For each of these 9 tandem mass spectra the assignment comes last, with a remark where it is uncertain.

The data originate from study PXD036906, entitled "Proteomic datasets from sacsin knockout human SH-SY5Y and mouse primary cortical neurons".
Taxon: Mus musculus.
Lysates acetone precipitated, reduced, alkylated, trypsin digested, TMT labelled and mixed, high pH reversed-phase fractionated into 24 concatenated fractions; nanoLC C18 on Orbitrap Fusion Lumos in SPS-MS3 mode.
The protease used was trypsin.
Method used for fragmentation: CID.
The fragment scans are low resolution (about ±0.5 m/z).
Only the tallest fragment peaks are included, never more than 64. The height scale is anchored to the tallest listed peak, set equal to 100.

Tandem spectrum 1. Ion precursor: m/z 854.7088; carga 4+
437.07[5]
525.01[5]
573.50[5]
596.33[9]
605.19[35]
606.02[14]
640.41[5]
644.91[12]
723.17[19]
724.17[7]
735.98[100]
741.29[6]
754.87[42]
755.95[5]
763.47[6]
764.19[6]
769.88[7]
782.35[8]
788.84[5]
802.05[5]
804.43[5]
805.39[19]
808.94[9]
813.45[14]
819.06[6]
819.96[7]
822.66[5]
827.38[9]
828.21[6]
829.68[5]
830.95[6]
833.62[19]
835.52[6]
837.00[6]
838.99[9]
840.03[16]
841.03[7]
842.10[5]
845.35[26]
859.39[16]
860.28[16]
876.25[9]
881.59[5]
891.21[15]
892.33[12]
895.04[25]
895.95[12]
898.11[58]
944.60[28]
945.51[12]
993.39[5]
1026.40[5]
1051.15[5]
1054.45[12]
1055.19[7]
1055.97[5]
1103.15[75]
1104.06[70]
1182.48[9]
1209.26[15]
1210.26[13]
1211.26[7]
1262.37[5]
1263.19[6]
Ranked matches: {"(tmt)-GDVMSTAC(cam)GTPGYVAPEVLAQK(tmt)PYSK(tmt) with an M+2 precursor": "very high"}
Theoretical neutral mass: 3412.7979 Da
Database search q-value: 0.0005
Annotation: y16+++ 735.98; y16++ 1103.15; b13-H2O++ 754.87; b10++ or y6++ 605.19; y13++ 944.60; y12++ 895.04; y4+ 723.17; y11++ or y20-H2O+++ 859.39; b7+ 891.21; b10+ 1209.26; b14++ 813.45; b10+ isotope 1210.26; y15++ 1054.45; y18++ 1182.48; y4+ isotope 724.17; b8+ 1051.15

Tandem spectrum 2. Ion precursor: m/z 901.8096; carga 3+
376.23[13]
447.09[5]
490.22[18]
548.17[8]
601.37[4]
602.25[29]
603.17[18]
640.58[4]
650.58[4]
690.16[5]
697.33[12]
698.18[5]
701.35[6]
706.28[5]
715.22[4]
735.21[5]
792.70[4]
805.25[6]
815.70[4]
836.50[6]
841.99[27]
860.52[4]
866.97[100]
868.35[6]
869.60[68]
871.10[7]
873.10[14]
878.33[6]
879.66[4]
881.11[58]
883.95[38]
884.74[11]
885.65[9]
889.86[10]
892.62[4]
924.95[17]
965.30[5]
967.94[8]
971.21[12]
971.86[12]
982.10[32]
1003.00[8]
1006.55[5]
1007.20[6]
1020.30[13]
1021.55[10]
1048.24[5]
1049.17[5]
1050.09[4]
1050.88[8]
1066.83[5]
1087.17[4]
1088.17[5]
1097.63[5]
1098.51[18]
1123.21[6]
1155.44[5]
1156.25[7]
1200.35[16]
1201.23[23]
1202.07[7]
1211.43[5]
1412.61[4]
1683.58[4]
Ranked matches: {"(tmt)-LIMNPSYYSLGDVSQDSINK(tmt) with an M+1 precursor": "high"}
Theoretical neutral mass: 2701.4039 Da
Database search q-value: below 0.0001
Annotation: b13++ 841.99; y2+ 490.22; b18-H2O++ or b18-NH3++ 1098.51; y7+ 1020.30; y1+ 376.23; b10-H2O++ 697.33; b4+ 701.35; b16++ 1007.20; b6-NH3+ 868.35; y5+ 805.25; b10++ 706.28; y4+ 690.16; b8+ 1211.43

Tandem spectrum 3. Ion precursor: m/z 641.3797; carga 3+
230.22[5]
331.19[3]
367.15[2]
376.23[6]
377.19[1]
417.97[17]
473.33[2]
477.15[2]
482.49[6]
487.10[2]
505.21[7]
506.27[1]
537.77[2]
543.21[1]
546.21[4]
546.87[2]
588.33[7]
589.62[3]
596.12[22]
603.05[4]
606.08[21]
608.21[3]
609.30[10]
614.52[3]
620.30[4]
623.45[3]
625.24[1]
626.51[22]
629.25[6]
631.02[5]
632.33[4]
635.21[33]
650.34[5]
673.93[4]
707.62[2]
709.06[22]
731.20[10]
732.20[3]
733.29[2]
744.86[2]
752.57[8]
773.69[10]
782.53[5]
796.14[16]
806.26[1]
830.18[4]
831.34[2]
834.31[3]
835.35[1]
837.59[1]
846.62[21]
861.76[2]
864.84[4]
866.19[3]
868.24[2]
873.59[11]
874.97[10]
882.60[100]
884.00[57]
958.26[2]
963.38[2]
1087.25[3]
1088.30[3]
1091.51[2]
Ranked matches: {"(tmt)-TSSPEVQETK(tmt)K(tmt) with an M+1 precursor": "very high"}
Theoretical neutral mass: 1920.1136 Da
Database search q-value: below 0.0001
Annotation: prec-H2O+++ 635.21; y8++ 709.06; y6++ 596.12; b2+ or y3++ 417.97; y10++ 796.14; b10++ 773.69; b5+ 731.20; y9++ 752.57; b3+ 505.21; y1+ 376.23; b6+ 830.18; y5++ 546.21; b5+ isotope 732.20; b8+ 1087.25; y3+ 834.31; b1+ 331.19; y4+ 963.38; b6+ isotope 831.34; b3+ isotope 506.27; y1+ isotope 377.19; y3+ isotope 835.35

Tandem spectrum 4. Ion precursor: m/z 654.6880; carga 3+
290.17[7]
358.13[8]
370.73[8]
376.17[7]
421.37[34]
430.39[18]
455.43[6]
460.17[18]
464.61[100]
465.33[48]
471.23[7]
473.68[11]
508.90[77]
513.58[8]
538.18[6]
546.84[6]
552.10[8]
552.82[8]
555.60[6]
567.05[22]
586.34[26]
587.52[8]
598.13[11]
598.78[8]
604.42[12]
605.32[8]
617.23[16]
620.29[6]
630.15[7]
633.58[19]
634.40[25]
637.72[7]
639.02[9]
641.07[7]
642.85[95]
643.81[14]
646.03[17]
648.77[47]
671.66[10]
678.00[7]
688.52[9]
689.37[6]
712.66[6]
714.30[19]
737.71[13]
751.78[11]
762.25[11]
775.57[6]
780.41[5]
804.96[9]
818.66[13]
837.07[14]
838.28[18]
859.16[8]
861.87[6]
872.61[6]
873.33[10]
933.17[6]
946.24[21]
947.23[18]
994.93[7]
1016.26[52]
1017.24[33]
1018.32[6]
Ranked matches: {"(tmt)-AATITATSPGALW(diox)GLDR": "very low"}
Annotation: b8-H2O++ 464.61; b12++ 642.85; y9++ 508.90; y9+ 1016.26; prec-H2O+++ 648.77; y9+ isotope 1017.24; b4+ or b11++ 586.34; b8+ 946.24; y4+ or y8++ 460.17; b15++ 837.07; b13++ 751.78; b8++ 473.68; y10++ 552.10; y2+ 290.17; y5+ 678.00; b14++ 780.41

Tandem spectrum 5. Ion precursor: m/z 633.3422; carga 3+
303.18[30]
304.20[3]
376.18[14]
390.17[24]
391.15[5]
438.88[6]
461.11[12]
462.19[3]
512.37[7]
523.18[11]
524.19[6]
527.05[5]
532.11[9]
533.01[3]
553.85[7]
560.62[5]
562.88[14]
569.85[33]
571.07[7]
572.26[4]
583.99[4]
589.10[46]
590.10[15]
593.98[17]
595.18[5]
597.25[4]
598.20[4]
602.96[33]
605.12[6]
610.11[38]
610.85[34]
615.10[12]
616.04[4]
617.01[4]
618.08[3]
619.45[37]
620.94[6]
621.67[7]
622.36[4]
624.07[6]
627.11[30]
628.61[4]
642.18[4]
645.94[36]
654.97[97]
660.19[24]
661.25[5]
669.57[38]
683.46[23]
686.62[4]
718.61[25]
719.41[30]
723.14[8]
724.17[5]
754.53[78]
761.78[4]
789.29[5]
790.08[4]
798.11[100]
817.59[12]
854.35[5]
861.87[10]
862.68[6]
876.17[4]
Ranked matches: {"(tmt)-ASAAQAFFTIAGAASGAR with an M+1 precursor": "high"}
Theoretical neutral mass: 1896.0057 Da
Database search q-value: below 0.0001
Annotation: b15++ 798.11; b11++ 654.97; b14++ 754.53; y7+ 589.10; b10++ 619.45; b11-H2O++ 645.94; prec-H2O+++ 627.11; y3+ 303.18; b13++ 718.61; y4+ 390.17; y8+ 660.19; b12++ 683.46; y7+ isotope 590.10; b9++ 562.88; y5+ 461.11; b16-H2O++ 817.59; b17++ 861.87; y6+ 532.11; y4+ isotope 391.15; y8+ isotope 661.25; y8-H2O+ 642.18; y5+ isotope 462.19; y6+ isotope 533.01

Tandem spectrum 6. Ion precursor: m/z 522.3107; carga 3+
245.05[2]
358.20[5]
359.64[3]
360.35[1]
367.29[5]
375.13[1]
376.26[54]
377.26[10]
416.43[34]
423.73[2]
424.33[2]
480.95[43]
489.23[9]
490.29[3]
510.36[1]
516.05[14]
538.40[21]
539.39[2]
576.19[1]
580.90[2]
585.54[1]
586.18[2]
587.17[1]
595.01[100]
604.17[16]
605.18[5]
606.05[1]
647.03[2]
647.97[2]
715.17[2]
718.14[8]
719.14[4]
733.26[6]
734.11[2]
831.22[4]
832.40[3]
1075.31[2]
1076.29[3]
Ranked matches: {"(tmt)-QFAAALEDLK(tmt) with an M+1 precursor": "very high"}
Theoretical neutral mass: 1562.9074 Da
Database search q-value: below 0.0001
Annotation: b9++ 595.01; y1+ 376.26; b7++ 480.95; b6++ 416.43; b8++ 538.40; y3+ 604.17; prec-H2O+++ 516.05; y1+ isotope 377.26; y2+ 489.23; b5+ 718.14; y4+ 733.26; y3+ isotope 605.18; y4++ 367.29; b5+ isotope 719.14; b6+ 831.22; y2+ isotope 490.29; b5++ 359.64; b8+ 1075.31; y4+ isotope 734.11

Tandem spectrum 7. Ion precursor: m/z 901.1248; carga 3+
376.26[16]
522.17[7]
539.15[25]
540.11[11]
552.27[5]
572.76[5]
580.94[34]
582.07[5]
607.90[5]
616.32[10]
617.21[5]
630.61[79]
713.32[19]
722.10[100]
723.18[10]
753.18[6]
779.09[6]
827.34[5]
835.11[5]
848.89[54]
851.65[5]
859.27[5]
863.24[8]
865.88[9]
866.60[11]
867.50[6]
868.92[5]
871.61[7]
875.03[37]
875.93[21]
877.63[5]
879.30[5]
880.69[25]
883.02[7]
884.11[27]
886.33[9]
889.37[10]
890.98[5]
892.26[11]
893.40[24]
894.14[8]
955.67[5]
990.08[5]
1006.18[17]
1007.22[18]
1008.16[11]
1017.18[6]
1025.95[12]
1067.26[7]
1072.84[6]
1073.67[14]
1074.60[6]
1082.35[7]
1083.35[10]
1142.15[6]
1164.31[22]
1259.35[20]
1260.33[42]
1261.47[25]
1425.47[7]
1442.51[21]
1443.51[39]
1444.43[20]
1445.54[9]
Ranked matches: {"(tmt)-YEPC(cam)LNPGVPEN(deam)GYQTLYK(tmt)": "high"}
Theoretical neutral mass: 2700.3511 Da
Annotation: y10++ 722.10; b9++ 630.61; y13++ 848.89; b8++ 580.94; y2+ 539.15; y10+ 1442.51; b9+ 1259.35; y10-NH3++ or y10-H2O++ 713.32; b6+ 1006.18; y1+ 376.26; b16++ 1025.95; y2+ isotope 540.11; b5+ 892.26; y7-H2O+ 1083.35; y5-H2O+ 863.24; y10-NH3+ 1425.47; b17-H2O++ 1072.84; y4+ 753.18; b4+ 779.09

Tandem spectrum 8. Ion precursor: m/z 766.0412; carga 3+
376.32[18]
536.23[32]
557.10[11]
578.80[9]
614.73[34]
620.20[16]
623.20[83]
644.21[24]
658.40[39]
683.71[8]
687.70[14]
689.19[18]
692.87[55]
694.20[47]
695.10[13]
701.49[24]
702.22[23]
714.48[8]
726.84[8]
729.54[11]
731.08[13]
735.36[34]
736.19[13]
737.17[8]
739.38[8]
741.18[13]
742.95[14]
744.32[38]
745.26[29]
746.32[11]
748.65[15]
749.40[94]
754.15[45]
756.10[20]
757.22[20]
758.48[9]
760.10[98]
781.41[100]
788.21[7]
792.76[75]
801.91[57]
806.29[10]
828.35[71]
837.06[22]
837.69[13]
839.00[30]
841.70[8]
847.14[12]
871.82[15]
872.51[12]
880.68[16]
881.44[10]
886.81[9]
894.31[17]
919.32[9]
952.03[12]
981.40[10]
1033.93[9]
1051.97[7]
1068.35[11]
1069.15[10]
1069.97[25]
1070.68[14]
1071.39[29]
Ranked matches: {"(tmt)-TC(cam)EWIH(cam)DSSLSASC(cam)K(tmt)": "high"}
Theoretical neutral mass: 2295.1029 Da
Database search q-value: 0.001
Annotation: y5+ 781.41; prec-H2O+++ 760.10; b10-H2O++ 749.40; y3+ 623.20; b12-H2O++ 828.35; b11++ 801.91; b9-H2O++ 692.87; y4+ 694.20; b8++ 658.40; b7++ 614.73; y2+ 536.23; y12++ 839.00; y1+ 376.32; y10++ 689.19; y6+ 894.31; b3+ 620.20; b13++ 880.68; y4+ isotope 695.10; b12++ 837.69; b14-H2O++ 952.03; y8+ 1068.35; b4+ 806.29; y7+ 981.40; b10++ 758.48; b5+ 919.32; b4-H2O+ 788.21

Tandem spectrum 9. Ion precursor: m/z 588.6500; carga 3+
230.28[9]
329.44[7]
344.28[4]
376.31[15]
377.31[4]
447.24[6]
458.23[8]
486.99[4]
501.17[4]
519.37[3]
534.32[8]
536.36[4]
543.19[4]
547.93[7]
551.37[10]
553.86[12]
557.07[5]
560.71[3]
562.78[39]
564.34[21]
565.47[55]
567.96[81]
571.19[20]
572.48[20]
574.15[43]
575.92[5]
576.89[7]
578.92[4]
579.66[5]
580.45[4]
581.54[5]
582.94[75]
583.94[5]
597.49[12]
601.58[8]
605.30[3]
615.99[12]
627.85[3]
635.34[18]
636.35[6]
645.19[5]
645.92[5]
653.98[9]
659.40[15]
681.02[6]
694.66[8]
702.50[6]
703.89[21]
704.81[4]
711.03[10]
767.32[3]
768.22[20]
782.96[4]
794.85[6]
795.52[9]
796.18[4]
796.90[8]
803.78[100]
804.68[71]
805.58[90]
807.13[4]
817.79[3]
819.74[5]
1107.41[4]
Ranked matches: {"(tmt)-NNIPYFETSAK(tmt) + a sodium ion in place of a proton (+21.982 Da) (site open)": "high"}
Annotation: prec-H2O+++ 582.94; b7++ 565.47; b3+ 571.19; y4+ 635.34; b9++ 659.40; y1+ 376.31; y8++ 597.49; b8++ 615.99; y10++ 711.03; y9++ 653.98; b2+ 458.23; y3+ 534.32; y2+ 447.24; y4+ isotope 636.35; y1+ isotope 377.31; b1+ 344.28